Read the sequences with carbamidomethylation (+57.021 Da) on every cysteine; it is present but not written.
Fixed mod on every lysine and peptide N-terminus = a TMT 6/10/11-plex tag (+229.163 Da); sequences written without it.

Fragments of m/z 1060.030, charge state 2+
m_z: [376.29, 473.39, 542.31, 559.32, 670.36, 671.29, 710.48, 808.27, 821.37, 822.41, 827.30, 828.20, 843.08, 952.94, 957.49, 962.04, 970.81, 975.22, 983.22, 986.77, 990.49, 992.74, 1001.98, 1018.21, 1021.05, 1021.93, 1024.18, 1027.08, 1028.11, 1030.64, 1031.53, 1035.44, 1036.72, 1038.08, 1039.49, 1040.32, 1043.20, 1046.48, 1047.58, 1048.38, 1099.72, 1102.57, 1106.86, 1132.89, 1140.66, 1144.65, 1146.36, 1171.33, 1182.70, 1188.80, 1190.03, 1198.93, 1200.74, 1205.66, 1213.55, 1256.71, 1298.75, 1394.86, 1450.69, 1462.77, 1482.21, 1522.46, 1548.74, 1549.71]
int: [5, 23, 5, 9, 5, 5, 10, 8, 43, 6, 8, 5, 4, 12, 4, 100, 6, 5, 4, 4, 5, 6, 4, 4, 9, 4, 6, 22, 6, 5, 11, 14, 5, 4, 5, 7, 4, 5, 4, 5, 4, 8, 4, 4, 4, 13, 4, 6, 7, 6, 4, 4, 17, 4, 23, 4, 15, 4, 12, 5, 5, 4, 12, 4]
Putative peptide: TLDFDPLLS[Phospho]PAS[Phospho]PK (prob. 99%)
Modified residues: phosphorylation on S9 and phosphorylation on S12; Calculated mass: 2118.0457 Da; Intensity explained: 38%; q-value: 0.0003; Source protein: Akirin-2 (AKIRIN2, Q53H80); Residues: 10-23; Taxon: Homo sapiens; Neutral mass: 2118.045 Da; Residues whose order the peaks leave open: T1-D3, F4-D5, P6-L7, P10-S12
Ion assignments: [(821.37, "b5"), (1213.55, "b9-H3PO4"), (473.39, "y2"), (1200.74, "y9-H3PO4"), (1298.75, "y9"), (1144.65, "b8"), (1548.74, "b12-H3PO4"), (1031.53, "b7"), (710.48, "y5-H3PO4"), (559.32, "b3"), (808.27, "y5"), (822.41, "b5 13C"), (990.49, "y7-H3PO4"), (542.31, "y3-H3PO4"), (376.29, "y1"), (1462.77, "y11-H3PO4"), (1549.71, "b12-H3PO4 13C"), (957.49, "y6-H2O")]

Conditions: Material from Homo sapiens was analysed. The proteins were cleaved with trypsin. Spectra were acquired by CID fragmentation; the instrument was Orbitrap Fusion Lumos. Fragment masses are of low resolution, good to about 0.5 m/z.